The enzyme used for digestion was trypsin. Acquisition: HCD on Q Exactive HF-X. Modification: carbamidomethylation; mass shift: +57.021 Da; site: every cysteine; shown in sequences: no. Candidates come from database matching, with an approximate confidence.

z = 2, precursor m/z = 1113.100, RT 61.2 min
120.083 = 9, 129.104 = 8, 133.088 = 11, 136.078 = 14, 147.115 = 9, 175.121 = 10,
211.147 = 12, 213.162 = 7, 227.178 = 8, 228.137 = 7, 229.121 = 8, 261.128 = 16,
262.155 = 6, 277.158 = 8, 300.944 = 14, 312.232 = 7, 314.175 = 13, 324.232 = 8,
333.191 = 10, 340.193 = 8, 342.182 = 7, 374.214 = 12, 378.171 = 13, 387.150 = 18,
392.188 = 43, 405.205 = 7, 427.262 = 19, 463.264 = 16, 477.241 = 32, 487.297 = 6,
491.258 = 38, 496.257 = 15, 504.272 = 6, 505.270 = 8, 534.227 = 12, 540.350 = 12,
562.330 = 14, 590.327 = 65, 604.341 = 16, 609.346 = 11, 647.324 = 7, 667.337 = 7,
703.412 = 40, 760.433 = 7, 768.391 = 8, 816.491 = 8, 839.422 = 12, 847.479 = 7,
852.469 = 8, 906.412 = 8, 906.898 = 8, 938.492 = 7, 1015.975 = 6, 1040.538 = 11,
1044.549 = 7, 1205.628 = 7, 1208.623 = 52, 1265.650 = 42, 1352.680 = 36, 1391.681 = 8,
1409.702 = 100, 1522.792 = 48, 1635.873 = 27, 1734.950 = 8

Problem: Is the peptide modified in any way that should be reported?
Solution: No, nothing to report.

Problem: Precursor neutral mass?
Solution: (m/z − 1.00728) × 2 = 2224.185 Da.

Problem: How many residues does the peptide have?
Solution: Its length is 22 residues.

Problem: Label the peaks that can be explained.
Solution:
ion	m/z
Y immonium	136.078
y1	175.121
int(VI)	213.162
int(II)	227.178
y2	262.155
b2	277.158
int(VVI)	312.232
int(DVV)	314.175
y3	333.191
int(YDV)	378.171
b3	392.188
int(DVVI)	427.262
a4	463.264
int(YDVV)	477.241
b4	491.258
y4	496.257
a5	562.330
b5	590.327
y5	609.346
b6	703.412
b7	816.491
y8	852.469
y10	1040.538
y12	1208.623
y13	1265.650
y14	1352.680
y15-H2O	1391.681
y15	1409.702
y16	1522.792
y17	1635.873
y18	1734.950

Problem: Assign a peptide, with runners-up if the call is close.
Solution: IYDVVIIGSGPAGMTAALYASR
Probability: 0.99
Alternatives: none close

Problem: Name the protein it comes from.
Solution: Thioredoxin reductase (trxB, A0A2R7ZY51, Carnobacterium divergens), residues 7 to 28.